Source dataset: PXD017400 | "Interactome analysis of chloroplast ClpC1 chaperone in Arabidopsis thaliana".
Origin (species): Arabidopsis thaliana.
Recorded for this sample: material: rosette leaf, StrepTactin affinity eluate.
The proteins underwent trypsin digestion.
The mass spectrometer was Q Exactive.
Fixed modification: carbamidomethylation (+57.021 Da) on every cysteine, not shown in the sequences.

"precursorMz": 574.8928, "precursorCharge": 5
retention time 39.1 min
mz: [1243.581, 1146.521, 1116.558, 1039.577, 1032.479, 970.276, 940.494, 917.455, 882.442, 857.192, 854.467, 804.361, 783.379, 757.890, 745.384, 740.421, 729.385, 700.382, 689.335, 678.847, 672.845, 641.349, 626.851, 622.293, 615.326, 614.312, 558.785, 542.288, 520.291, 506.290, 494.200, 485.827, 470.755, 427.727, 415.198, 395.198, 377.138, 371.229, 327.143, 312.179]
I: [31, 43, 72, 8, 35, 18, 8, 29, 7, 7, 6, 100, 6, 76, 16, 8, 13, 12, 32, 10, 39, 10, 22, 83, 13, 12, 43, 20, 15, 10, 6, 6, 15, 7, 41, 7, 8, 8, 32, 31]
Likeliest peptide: GLDIPHVAHVVNFDLPNDIDDYVHR
Confidence: near certain
Formula: C129H192N36O39 | Precursor error: +4.5 ppm | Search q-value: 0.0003 | Measured neutral mass: 2869.428 Da | Order not shown by the fragments: G1-H9, V11-N12, D21-V23, H24-R25
Assignments: 312.179 -> y2; 415.198 -> y10 3+; 470.755 -> b9 2+; 520.291 -> b10 2+; 542.288 -> int PHVAH; 615.326 -> b6-H2O; 622.293 -> y10 2+; 626.851 -> b12 2+; 689.335 -> y5; 700.382 -> b13 2+; 757.890 -> b14 2+; 804.361 -> y6; 917.455 -> y7; 940.494 -> b9; 1032.479 -> y8; 1039.577 -> b10; 1146.521 -> y9; 1243.581 -> y10